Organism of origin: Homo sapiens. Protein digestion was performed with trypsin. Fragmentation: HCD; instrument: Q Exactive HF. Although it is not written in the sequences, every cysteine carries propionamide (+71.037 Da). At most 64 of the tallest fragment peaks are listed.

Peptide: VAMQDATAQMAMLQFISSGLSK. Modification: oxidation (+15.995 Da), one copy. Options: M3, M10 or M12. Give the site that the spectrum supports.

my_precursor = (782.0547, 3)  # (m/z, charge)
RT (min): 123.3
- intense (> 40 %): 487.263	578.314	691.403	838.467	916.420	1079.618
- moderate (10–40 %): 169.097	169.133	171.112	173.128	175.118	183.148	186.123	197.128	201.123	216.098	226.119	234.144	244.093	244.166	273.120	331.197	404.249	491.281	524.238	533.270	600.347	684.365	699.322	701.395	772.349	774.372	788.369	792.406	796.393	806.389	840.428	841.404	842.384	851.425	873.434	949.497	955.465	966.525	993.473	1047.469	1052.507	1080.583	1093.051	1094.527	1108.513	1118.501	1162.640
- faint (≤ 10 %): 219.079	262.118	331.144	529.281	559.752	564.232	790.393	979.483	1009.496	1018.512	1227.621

b10 at 1047.469 and b11 at 1118.501 will fit M12 but will not fit M10. There is a fit between b8 at 788.369, b9 at 916.420 and b10 at 1047.469 and M12, and none between b8 at 788.369, b9 at 916.420 and b10 at 1047.469 and M3. The modification resides on M12; written in full, VAMQDATAQMAM(ox)LQFISSGLSK.

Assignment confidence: good
What each peak is:
ion	m/z
y2 +SK	234.144
y4 +GL	404.249
y5 +S	491.281
y6 +S	578.314
y7 +I	691.403
y8 +F	838.467
y9 +Q	966.525
y10 +L	1079.618
b2 +VA	171.112
b8	788.369
b9 +Q	916.420
b10 +M	1047.469
b11 +A	1118.501
y9-NH3	949.497
y11-CH4SO	1162.640
b7-H2O	699.322
AMQ internal	331.144